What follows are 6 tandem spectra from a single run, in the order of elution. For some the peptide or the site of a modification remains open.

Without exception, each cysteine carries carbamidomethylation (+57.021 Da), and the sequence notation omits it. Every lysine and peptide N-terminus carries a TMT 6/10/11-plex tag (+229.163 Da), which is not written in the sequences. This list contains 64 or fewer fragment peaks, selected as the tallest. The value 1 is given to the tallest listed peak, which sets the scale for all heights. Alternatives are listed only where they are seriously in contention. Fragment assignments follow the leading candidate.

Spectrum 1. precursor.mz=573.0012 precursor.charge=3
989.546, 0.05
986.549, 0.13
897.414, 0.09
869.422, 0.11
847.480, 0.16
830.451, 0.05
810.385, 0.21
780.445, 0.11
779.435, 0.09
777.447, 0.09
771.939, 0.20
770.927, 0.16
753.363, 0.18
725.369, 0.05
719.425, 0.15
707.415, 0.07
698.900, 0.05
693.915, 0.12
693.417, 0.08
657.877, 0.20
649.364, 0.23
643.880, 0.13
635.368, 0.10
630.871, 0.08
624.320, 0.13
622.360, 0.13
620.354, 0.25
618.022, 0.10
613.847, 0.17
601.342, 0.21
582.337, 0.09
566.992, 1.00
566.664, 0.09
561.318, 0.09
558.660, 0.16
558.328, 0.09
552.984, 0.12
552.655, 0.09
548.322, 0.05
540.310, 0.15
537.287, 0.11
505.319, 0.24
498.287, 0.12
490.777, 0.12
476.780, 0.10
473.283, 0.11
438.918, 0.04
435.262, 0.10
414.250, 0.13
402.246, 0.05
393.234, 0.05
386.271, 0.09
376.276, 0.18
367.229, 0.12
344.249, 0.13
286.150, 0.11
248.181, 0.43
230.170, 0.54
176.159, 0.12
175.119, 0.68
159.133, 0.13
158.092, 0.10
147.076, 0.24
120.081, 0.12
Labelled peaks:
175.12	y1
402.25	y3
473.28	y4
620.35	y5
719.43	y6
847.48	y7
601.34	y10++
386.27	b1
435.26	b5++
622.36	b8++
657.88	b9++
707.42	b10++
158.09	y1-NH3
286.15	y2-NH3
830.45	y7-NH3
986.55	y8-NH3
498.29	b2-NH3
490.78	b6-NH3++
540.31	b7-NH3++
613.85	b8-NH3++
649.36	b9-NH3++
698.90	b10-NH3++
566.66	parent-H2O+++
566.99	parent-NH3+++
582.34	internal-PTRQV
120.08	imm F
230.17	intact tag
Candidate sequences: {"REPTRQVFAVQR at M+1": 0.99}
Mods: only the fixed ones
Intensity explained: 53%
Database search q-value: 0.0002
Measured neutral mass: 1715.982 Da (M+1 peak)
Order not fixed by the main ion series: P3-R5

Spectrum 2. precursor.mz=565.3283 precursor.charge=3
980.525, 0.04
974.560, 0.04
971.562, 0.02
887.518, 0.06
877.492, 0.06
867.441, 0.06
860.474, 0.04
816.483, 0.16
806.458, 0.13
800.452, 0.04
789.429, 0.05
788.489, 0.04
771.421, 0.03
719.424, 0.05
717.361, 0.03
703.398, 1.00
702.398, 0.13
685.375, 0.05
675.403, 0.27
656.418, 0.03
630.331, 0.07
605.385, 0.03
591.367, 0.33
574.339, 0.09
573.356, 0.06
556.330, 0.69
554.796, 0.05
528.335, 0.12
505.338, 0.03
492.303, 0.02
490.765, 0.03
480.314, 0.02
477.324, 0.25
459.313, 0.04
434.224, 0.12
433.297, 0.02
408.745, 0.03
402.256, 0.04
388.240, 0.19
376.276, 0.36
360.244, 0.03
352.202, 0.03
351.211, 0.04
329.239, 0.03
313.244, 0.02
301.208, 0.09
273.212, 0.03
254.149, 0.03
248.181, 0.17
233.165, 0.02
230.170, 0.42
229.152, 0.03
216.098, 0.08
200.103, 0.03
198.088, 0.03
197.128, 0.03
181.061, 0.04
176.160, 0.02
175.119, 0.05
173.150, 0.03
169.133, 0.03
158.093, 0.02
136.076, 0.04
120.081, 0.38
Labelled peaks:
376.28	y1
477.32	y2
591.37	y3
719.42	y4
806.46	y5
877.49	y6
301.21	b1
388.24	b2
556.33	b4
703.40	b5
816.48	b6
887.52	b7
974.56	b8
459.31	y2-H2O
573.36	y3-H2O
574.34	y3-NH3
702.40	y4-NH3
351.21	y4-H2O++
789.43	y5-NH3
860.47	y6-NH3
273.21	a1
360.24	a2
528.34	a4
675.40	a5
788.49	a6
198.09	internal-SQ-H2O
216.10	internal-SQ
120.08	imm F
230.17	intact tag
Candidate sequences: {"ASPAFLASQNTK at M+1": 0.99}
Mods: only the fixed ones
Intensity explained: 80%
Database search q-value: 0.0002
Measured neutral mass: 1692.963 Da (M+1 peak)
Order not fixed by the main ion series: P3-A4

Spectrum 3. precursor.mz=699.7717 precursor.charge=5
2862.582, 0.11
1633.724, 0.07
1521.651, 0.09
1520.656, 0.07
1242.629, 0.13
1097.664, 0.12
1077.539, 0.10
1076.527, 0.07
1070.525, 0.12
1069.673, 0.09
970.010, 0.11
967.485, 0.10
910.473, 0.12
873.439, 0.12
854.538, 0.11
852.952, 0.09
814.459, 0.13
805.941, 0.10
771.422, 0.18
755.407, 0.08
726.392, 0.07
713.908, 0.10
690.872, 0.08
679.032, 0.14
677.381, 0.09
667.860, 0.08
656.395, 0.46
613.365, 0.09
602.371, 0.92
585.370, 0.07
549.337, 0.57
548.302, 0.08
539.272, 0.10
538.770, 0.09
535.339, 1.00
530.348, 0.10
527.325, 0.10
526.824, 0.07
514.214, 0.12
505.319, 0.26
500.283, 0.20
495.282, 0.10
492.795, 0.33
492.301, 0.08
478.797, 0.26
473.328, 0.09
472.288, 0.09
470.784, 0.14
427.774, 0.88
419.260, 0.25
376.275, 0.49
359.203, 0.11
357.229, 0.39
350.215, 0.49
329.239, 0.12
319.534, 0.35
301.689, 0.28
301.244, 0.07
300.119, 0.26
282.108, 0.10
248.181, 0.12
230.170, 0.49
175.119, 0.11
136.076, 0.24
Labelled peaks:
376.28	y1
505.32	y2
602.37	y3
301.69	y3++
350.22	y4++
656.40	y9++
713.91	y10++
771.42	y11++
852.95	y12++
967.49	y14++
1097.66	b8-CH4SO
282.11	internal-PSD-H2O
300.12	internal-PSD
500.28	internal-IRTE
514.21	internal-PSDVD
136.08	imm Y
230.17	intact tag
Candidate sequences: {"GRPITM(+15.99)FIPSDVDNYDDIRTELPPEK at M+2": 0.80, "other": 0.20}
Measured neutral mass: 3493.822 Da (M+2 peak)

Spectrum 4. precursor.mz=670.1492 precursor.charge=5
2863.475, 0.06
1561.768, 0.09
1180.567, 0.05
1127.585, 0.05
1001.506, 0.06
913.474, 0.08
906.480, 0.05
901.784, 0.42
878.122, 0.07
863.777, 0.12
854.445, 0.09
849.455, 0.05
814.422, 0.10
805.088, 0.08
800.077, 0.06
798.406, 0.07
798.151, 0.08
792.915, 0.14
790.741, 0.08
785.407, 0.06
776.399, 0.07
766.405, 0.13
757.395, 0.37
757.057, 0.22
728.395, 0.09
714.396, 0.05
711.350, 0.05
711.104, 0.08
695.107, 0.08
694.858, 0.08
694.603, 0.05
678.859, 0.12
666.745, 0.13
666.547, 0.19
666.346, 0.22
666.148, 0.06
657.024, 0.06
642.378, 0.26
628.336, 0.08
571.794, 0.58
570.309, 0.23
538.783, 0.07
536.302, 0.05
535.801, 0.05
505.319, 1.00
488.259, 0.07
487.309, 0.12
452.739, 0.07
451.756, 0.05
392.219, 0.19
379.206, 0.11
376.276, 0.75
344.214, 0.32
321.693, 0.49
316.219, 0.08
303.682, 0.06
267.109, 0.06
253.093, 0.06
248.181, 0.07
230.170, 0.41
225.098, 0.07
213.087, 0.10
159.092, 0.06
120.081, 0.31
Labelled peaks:
376.28	y1
505.32	y2
642.38	y3
321.69	y3++
379.21	y4++
452.74	y5++
488.26	y6++
538.78	y7++
344.21	b1
570.31	b3
392.22	b5++
571.79	b8++
628.34	b9++
678.86	b10++
728.40	b11++
792.92	b12++
849.46	b13++
906.48	b14++
757.06	b17+++
790.74	b18+++
814.42	b19+++
901.78	b21+++
487.31	y2-H2O
766.41	b5-NH3
913.47	b6-NH3
316.22	a1
666.15	parent-H2O^5
666.35	parent-NH3^5
213.09	internal-PD
225.10	internal-DH-CO
253.09	internal-DH
267.11	internal-HE
120.08	imm F
159.09	imm W
230.17	intact tag
666.55	parent-NH3^5 isotope
666.75	parent-NH3^5 2nd isotope
757.40	b17+++ isotope
Candidate sequences: {"NPEGRFPDLTVELNRWDTAFDHEK at M+2": 0.99}
Mods: only the fixed ones
Intensity explained: 82%
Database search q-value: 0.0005
Measured neutral mass: 3345.710 Da (M+2 peak)
Order not fixed by the main ion series: P2-E3, G4-R5, F6-D8, R15-D17

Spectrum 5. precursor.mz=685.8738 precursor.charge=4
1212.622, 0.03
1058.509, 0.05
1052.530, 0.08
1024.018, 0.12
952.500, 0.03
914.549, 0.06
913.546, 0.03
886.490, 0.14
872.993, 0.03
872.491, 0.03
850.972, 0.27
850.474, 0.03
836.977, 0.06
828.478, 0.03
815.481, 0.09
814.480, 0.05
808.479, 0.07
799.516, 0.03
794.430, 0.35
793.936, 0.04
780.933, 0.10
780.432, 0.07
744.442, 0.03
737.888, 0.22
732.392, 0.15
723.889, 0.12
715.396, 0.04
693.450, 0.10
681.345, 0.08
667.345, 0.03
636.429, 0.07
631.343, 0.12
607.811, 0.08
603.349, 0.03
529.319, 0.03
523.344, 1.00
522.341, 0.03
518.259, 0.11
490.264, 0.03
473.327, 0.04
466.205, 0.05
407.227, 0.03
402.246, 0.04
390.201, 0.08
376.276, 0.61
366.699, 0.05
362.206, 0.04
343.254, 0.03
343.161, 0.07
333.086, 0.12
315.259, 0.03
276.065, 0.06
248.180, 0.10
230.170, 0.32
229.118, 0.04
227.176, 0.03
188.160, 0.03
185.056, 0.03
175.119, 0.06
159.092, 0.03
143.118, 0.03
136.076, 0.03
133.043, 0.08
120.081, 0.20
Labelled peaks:
376.28	y1
523.34	y2
636.43	y3
693.45	y4
808.48	y5
390.20	b1
518.26	b2
631.34	b3
732.39	b4
1058.51	b7
607.81	b8++
681.35	b9++
737.89	b10++
794.43	b11++
850.97	b12++
886.49	b13++
1024.02	b15++
1052.53	b16++
362.21	a1
490.26	a2
603.35	a3
227.18	internal-IL
276.07	internal-CD
333.09	internal-CDG
120.08	imm F
133.04	imm C(cam)
230.17	intact tag
Candidate sequences: {"CQLTPNDRFILLACDGLFK at M+1": 0.99}
Mods: only the fixed ones
Intensity explained: 74%
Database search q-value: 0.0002
Measured neutral mass: 2739.466 Da (M+1 peak)
Order not fixed by the main ion series: P5-D7

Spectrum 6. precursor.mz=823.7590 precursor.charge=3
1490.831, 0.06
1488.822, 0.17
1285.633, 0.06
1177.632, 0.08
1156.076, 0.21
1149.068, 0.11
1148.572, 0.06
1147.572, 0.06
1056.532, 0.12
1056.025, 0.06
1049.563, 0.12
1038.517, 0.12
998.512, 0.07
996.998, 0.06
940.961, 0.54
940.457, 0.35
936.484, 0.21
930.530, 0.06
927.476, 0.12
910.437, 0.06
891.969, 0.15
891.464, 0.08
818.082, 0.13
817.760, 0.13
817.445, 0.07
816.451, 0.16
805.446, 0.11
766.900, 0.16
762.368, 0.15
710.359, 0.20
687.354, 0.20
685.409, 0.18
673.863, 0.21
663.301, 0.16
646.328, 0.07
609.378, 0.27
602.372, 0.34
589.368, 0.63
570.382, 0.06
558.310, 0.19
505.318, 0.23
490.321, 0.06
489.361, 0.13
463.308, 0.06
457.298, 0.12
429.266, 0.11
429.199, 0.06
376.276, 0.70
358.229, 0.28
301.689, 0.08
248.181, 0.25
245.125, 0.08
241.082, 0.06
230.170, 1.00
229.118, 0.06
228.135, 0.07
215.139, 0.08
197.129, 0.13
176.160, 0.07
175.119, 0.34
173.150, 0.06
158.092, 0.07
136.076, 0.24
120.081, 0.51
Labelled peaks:
175.12	y1
589.37	y5
805.45	y7
936.48	y8
1049.56	y9
1177.63	y10
891.46	y15++
1056.03	y18++
358.23	b1
429.27	b2
558.31	b3
687.35	b4
646.33	b9++
710.36	b10++
766.90	b11++
940.46	b14++
997.00	b15++
1147.57	b18++
158.09	y1-NH3
245.13	y2-NH3
927.48	b6-NH3
998.51	b7-NH3
1038.52	b16-H2O++
817.76	parent-NH3+++
120.08	imm F
230.17	intact tag
891.97	y15++ isotope
940.96	b14++ isotope
1056.53	y18++ isotope
Candidate sequences: {"QAEETRAFEQLMTDLTLSR at M+1": 0.99}
Mods: only the fixed ones
Intensity explained: 55%
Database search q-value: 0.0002
Measured neutral mass: 2468.255 Da (M+1 peak)
Order not fixed by the main ion series: T5-E9, T13-D14, T16-S18

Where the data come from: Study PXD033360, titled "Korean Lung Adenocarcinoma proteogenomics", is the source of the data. Derived from Homo sapiens. Sample conditions: material: lung tissue; clinical group: never-smoker lung adenocarcinoma without EGFR or ALK alteration; extract: tryptic peptides, high-pH reversed-phase fraction, global proteome; fraction: 14. Protease for the digest: trypsin. Mass spectrometer: Q Exactive. Fragmentation method: HCD.